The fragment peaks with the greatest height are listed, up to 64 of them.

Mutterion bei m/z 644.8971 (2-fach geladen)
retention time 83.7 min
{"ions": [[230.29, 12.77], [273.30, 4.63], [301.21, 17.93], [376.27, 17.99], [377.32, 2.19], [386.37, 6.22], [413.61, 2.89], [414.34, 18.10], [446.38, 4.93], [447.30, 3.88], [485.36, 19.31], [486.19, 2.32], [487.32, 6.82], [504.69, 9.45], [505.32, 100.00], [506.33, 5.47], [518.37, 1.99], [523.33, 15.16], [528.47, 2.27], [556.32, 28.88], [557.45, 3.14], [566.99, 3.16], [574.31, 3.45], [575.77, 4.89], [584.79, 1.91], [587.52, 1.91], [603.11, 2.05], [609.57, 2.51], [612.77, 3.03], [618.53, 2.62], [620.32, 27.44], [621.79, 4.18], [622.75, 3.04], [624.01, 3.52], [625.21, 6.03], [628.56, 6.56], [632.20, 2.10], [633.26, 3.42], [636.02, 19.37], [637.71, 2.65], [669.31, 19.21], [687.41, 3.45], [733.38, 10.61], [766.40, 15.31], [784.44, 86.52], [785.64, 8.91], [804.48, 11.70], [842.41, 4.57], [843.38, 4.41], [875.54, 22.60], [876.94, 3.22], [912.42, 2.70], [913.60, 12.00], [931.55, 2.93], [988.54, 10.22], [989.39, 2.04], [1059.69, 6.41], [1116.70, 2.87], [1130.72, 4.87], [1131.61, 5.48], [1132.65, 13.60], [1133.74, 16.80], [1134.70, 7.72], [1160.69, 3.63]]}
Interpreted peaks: 376.27 y1 +K[+229.1629], 505.32 y2 +E, 620.32 y3 +N[+0.9840], 733.38 y4 +L, 804.48 y5 +A, 875.54 y6 +A, 988.54 y7 +I, 301.21 b1 +[+229.1629]-A, 414.34 b2 +I, 485.36 b3 +A, 556.32 b4 +A, 669.31 b5 +L, 784.44 b6 +N[+0.9840], 913.60 b7 +E, 487.32 y2-18, 766.40 b6-18, 273.30 a1, 386.37 a2, 636.02 p-18^2, 377.32 y1 13C, 486.19 b3 13C, 506.33 y2 13C, 557.45 b4 13C, 785.64 b6 13C, 989.39 y7 13C
ID: [+229.1629]-AIAALN[+0.9840]EK[+229.1629] (secure)
Modifications: a TMT 6/10/11-plex tag on the N-terminus, deamidation on N6 and a TMT 6/10/11-plex tag on K8
Calculated mass: 1287.7804 Da
Mass error: -0.6 ppm
Cleavages seen: 7 of 7
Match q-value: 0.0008
Organism: Paratrimastix pyriformis
Neutral mass: 1287.780 Da
Residues whose order the peaks leave open: none

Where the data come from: Origin (species): Paratrimastix pyriformis. Experimental condition: material: cells; tmt channels: differential centrifugation subcellular fractions (LOPIT). The proteins were cleaved with trypsin. The measurements used Orbitrap Fusion as the mass spectrometer and CID for fragmentation. Fragments were measured at unit resolution, so match them within 0.5 m/z.